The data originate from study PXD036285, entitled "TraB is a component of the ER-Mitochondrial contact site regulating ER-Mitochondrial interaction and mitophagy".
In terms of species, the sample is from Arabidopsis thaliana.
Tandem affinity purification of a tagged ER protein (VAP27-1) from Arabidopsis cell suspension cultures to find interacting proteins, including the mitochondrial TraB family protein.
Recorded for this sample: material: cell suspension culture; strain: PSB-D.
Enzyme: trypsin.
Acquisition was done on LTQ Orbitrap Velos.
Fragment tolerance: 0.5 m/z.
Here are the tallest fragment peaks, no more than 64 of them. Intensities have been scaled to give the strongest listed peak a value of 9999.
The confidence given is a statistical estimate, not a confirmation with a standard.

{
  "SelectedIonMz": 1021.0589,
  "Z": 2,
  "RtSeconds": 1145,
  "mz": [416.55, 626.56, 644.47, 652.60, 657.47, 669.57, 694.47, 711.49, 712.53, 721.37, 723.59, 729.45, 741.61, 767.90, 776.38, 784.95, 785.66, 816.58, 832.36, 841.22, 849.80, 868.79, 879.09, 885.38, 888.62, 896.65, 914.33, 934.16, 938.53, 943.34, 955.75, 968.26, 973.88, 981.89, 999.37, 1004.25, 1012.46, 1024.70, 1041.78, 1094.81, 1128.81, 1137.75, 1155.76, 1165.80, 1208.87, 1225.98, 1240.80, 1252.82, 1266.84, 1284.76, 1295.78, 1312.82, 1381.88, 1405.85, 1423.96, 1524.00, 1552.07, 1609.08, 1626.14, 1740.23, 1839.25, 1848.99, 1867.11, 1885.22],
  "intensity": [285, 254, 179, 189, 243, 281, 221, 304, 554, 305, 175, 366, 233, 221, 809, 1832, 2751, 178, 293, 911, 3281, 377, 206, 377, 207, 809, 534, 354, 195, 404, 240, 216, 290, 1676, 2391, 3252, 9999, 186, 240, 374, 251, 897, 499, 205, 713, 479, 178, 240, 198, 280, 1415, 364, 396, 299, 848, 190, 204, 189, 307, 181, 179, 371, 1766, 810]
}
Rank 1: LTEEKQSAIQLNNRLQR (almost certain)
Theoretical neutral mass: 2040.1076 Da; Error: -2.1 ppm; Matched intensity: 49%; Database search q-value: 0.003; Residues the ladder does not order: L1-E3, K5-Q6, S7-I9, L11-Q16
Fragment assignments: 711.49 b6-H2O, 729.45 b6, 776.38 y13-H2O²⁺ or y13-NH3²⁺, 784.95 y13²⁺, 849.80 y14²⁺, 896.65 y7-NH3, 1012.46 precursor-H2O²⁺, 1041.78 y8, 1128.81 b10, 1137.75 y9-NH3, 1295.78 y11-NH3, 1312.82 y11, 1423.96 y12-NH3, 1848.99 b16-H2O, 1867.11 b16